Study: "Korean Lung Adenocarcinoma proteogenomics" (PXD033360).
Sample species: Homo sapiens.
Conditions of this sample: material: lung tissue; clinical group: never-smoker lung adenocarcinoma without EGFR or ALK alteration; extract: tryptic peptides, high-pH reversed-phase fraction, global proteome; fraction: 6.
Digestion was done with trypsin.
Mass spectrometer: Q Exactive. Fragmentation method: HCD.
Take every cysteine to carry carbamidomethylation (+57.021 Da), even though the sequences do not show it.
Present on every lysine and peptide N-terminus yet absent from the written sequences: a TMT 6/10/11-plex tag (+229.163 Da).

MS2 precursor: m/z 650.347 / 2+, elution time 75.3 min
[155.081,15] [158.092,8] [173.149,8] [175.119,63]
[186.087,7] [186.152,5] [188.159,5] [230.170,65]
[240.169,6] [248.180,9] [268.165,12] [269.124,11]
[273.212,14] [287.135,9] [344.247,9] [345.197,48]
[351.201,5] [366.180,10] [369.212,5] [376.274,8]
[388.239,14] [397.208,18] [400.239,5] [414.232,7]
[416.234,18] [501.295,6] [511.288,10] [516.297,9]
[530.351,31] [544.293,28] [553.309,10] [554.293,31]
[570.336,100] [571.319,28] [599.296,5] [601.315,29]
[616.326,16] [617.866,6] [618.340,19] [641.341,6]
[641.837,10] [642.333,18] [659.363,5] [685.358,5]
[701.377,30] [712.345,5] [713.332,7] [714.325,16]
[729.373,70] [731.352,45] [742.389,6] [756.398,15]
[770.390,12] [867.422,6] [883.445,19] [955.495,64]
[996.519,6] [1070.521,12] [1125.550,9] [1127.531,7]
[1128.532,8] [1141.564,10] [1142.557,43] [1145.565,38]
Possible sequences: {"DAQGQPGLER": "almost certain, 99%"}
Mods: only the fixed ones; Elemental formula: C51[13C]4H91N16[15N]O19; Explained intensity: 53%; Cleavages seen: 7 of 9; From protein: Protein transport protein Sec16A (SEC16A, O15027); Position in protein: 1047-1056; Species: Homo sapiens; Observed mass: 1298.679 Da; Order not fixed by the main ion series: P6-G7, L8-E9
Peak annotations: 729.373 b5 | 230.170 tag ion | 955.495 y9 | 175.119 y1 | 345.197 b1 | 554.293 y5-NH3 | 701.377 a5 | 601.315 b4 | 544.293 b3 | 571.319 y5 | 883.445 b7 | 397.208 internal PGLE | 416.234 b2 | 756.398 y7 | 155.081 internal PG | 388.239 a2 | 268.165 internal PGL | 553.309 y5-H2O | 641.837 parent-NH3 2+ | 516.297 a3 | 287.135 y2-NH3 | 158.092 y1-NH3 | 186.087 internal QG | 641.341 parent-H2O 2+ | 712.345 b5-NH3